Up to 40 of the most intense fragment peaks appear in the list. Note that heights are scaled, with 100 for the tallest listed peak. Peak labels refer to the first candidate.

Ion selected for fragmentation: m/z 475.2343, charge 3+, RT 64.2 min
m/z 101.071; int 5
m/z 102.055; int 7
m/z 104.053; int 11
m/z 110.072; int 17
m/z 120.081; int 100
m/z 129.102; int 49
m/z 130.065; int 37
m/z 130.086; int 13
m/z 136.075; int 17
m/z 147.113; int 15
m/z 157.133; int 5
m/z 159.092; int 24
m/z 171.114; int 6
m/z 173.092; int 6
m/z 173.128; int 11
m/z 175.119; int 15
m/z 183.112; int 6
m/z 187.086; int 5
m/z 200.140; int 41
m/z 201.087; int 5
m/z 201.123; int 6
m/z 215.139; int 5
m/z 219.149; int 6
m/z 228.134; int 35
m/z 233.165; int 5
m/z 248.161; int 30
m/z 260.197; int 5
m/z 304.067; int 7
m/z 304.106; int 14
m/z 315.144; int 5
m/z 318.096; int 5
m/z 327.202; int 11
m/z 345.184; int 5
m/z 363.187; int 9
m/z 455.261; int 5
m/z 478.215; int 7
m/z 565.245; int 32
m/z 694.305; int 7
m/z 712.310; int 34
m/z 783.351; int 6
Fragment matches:
| m/z | ion |
|---|---|
| 147.113 | y1 |
| 248.161 | y2 |
| 363.187 | y3 |
| 478.215 | y4 |
| 565.245 | y5 |
| 712.310 | y6 |
| 783.351 | y7 |
| 228.134 | b2 |
| 327.202 | b3 |
| 455.261 | b4 |
| 129.102 | y1-H2O |
| 130.086 | y1-NH3 |
| 173.092 | y3-H2O++ |
| 694.305 | y6-H2O |
| 200.140 | a2 |
| 315.144 | internal-QW |
| 318.096 | internal-SDD |
| 101.071 | immonium Q |
| 120.081 | immonium F |
| 159.092 | immonium W |
Leading candidate: NIVQWAFSDDTK, probability 0.99
Modified residues: none
Error: +2.2 ppm
Intensity explained: 69%
Cleavages seen: 10 of 11
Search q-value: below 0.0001

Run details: Sample organism: Maribacter sp. MAR_2009_72. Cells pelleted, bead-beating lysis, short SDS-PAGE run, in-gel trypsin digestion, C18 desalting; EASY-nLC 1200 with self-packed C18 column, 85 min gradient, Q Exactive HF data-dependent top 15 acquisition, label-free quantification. Sample details: strain: MAR_2009_72 (DSM 29384); material: cells; medium: HaHa_100V with 0.3 g/L casamino acids; treatment: galactose; dose: 2 g/L; time: harvest at OD600 0.25. Protein digestion was performed with trypsin. The peptide ions were fragmented by HCD; the mass spectrometer was Q Exactive HF.